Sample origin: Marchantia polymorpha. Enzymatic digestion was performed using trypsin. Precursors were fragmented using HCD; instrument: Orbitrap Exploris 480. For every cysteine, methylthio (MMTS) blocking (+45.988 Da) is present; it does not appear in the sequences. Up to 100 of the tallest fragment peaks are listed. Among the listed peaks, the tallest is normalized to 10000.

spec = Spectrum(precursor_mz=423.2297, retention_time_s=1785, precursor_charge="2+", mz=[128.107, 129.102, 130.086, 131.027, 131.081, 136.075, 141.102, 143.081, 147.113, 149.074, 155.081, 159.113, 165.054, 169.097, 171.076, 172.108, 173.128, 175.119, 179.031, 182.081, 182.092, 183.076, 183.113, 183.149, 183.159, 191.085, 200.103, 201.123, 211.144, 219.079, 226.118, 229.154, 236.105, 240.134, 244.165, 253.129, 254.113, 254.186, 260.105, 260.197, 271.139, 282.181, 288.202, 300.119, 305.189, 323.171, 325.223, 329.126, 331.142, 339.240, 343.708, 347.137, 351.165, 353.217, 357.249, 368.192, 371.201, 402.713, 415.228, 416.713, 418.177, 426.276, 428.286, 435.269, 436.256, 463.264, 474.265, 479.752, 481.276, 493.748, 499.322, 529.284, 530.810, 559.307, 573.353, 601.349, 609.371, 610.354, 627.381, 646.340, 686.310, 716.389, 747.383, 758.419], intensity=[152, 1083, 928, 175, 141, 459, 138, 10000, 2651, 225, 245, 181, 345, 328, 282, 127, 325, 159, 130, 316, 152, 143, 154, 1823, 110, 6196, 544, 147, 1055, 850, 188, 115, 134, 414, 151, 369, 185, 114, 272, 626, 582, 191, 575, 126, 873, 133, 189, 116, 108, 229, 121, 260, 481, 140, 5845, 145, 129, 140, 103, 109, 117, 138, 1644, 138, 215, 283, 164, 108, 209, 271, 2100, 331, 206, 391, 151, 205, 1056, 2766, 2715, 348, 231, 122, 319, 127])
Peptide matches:
  SMQAAPIK, 99%
Mods: none
Explained intensity: 78%
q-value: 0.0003
Precursor neutral mass: 844.445 Da
Order not fixed by the main ion series: none
Assignments: [(147.11, "y1"), (260.20, "y2"), (357.25, "y3"), (428.29, "y4"), (499.32, "y5"), (627.38, "y6"), (758.42, "y7"), (219.08, "b2"), (347.14, "b3"), (418.18, "b4"), (129.10, "y1-18"), (130.09, "y1-17"), (339.24, "y3-18"), (610.35, "y6-17"), (371.20, "y7-17^2"), (329.13, "b3-18"), (191.09, "a2"), (141.10, "int. AP-28"), (143.08, "int. AA"), (169.10, "int. AP"), (172.11, "int. QA-28"), (183.15, "int. PI-28"), (200.10, "int. QA"), (211.14, "int. PI"), (240.13, "int. AAP"), (260.11, "int. MQ"), (271.14, "int. QAA"), (282.18, "int. API"), (331.14, "int. MQA"), (353.22, "int. AAPI"), (368.19, "int. QAAP")]